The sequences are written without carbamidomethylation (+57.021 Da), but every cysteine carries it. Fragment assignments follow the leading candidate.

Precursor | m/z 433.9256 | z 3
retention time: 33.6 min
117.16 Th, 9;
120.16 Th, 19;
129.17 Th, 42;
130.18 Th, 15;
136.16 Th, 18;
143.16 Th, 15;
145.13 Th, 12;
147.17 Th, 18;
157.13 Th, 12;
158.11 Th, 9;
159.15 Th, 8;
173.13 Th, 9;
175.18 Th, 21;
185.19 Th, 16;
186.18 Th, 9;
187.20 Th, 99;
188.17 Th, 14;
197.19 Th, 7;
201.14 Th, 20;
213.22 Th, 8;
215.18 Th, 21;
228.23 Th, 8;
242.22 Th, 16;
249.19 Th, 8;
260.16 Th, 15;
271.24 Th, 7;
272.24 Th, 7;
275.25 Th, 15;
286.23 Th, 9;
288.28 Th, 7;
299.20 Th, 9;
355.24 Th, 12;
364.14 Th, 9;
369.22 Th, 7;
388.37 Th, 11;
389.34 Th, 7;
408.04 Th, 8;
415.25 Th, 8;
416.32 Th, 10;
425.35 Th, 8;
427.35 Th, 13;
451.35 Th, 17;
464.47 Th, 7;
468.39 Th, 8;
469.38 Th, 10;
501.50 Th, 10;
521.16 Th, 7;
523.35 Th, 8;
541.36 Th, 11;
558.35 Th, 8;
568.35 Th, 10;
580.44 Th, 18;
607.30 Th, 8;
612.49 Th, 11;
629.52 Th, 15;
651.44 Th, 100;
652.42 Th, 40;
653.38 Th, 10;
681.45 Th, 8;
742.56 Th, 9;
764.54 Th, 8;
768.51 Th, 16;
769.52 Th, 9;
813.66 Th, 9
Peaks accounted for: 117.16 [a(2)], 129.17 [y(1)-H2O], 145.13 [b(2)], 147.17 [y(1)], 187.20 [b(4)^2+], 260.16 [b(3)], 272.24 [y(7)^3+], 275.25 [y(2)], 355.24 [b(4)-H2O], 388.37 [y(3)], 464.47 [y(8)^2+], 501.50 [y(4)], 521.16 [y(9)^2+], 558.35 [b(6)], 612.49 [y(5)-NH3], 629.52 [y(5)], 742.56 [y(6)], 813.66 [y(7)]
Peptide: SGDLNAIQIIKK
Estimated confidence: 0.99
Modifications: none; Formula: C57H102N16O18; Intensity explained: 33%; Bonds covered: 10 of 11; Protein match: T-complex protein 1 subunit beta (A0A913XD81); Species: Exaiptasia diaphana; Neutral mass: 1298.755 Da; Order taken from the database: S1-G2

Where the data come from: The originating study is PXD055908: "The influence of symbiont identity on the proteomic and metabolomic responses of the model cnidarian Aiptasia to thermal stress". Taxon: Exaiptasia diaphana. Host fraction separated from symbionts by centrifugation, freeze-dried; proteins from metabolite-extraction pellet by filter-aided prep (SDC, reduction, alkylation, trypsin), C18 desalting; nanoLC C18 gradient, Orbitrap Fusion Lumos DDA top-20 HCD, ion-trap MS2. The sample: material: host tissue fraction (symbionts removed). Proteins were digested with trypsin. Acquisition details: instrument Orbitrap Fusion Lumos, fragmentation HCD. The fragment scans are low resolution (about ±0.5 m/z).